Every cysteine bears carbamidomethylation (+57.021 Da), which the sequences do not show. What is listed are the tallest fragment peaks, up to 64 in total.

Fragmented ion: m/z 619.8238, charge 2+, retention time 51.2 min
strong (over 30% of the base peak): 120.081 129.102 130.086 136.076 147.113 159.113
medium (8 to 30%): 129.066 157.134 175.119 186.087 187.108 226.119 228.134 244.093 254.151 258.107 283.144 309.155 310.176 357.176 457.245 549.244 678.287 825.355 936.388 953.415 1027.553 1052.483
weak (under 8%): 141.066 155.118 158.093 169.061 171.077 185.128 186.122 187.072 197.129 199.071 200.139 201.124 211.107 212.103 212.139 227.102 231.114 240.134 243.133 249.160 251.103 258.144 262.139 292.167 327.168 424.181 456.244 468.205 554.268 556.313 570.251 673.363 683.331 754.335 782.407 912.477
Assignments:
147.113 → y1
310.176 → y2
457.245 → y3
556.313 → y4
912.477 → y7
199.071 → b2
327.168 → b3
570.251 → b5
683.331 → b6
782.407 → b7
129.102 → y1-H2O
130.086 → y1-NH3
292.167 → y2-H2O
309.155 → b3-H2O
424.181 → b4-NH3
171.077 → a2
357.176 → int NEL
456.244 → int NELV
120.081 → imm(F)
136.076 → imm(Y)
Leading candidate: [+26.0157]-DGKNELVFYK (moderate)
Neutral mass: 1237.633 Da

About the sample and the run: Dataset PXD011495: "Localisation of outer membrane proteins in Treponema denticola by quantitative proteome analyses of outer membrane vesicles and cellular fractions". This sample is of Treponema denticola ATCC 35405 origin. Recorded for this sample: strain: ATCC 35405. The digesting enzyme was trypsin. Measurements were performed with Q Exactive as the instrument.